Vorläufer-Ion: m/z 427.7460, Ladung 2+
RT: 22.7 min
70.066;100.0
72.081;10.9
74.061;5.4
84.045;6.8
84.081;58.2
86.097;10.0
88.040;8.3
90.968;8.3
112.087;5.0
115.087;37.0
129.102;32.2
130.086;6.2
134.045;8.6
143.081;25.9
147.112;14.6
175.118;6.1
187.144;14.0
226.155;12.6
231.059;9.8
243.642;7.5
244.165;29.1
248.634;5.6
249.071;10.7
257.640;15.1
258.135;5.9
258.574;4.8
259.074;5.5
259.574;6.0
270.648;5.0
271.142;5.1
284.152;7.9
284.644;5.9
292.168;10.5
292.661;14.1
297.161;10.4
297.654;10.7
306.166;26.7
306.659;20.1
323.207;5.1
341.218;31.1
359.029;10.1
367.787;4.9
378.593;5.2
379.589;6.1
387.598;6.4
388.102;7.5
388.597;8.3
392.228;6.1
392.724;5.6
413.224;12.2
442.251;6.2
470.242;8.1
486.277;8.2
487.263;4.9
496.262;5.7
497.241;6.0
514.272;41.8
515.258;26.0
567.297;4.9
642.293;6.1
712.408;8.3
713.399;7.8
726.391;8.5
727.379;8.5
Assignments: 147.112: y1; 244.165: y2; 341.218: y3; 712.408: y6; 392.228: y7^2; 143.081: b2; 413.224: b4; 514.272: b5; 257.640: b5^2; 306.166: b6^2; 129.102: y1-18; 130.086: y1-17; 226.155: y2-18; 323.207: y3-18; 496.262: b5-18; 497.241: b5-17; 248.634: b5-18^2; 297.161: b6-18^2; 297.654: b6-17^2; 115.087: a2; 486.277: a5; 70.066: immonium P; 74.061: immonium T; 84.081: immonium K-17; 112.087: immonium R-17
Proposed sequence: AANRTPPK (confidence 99%)
PTMs: none
Formula: C36H63N13O11
Mass error: +0.5 ppm
Intensity explained: 61%
Bond coverage: 6 of 7
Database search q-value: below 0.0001
Order not shown by the fragments: N3-R4

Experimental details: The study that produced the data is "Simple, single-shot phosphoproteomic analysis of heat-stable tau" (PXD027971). Species listed for the study: Macaca mulatta and Rattus norvegicus. Conditions of this sample: material: dorsolateral prefrontal cortex; time: 28.6 years of age; age group: aged; extract: heat-stable fraction, total lysate (unenriched). Digestion was done with trypsin. MS used: Q Exactive.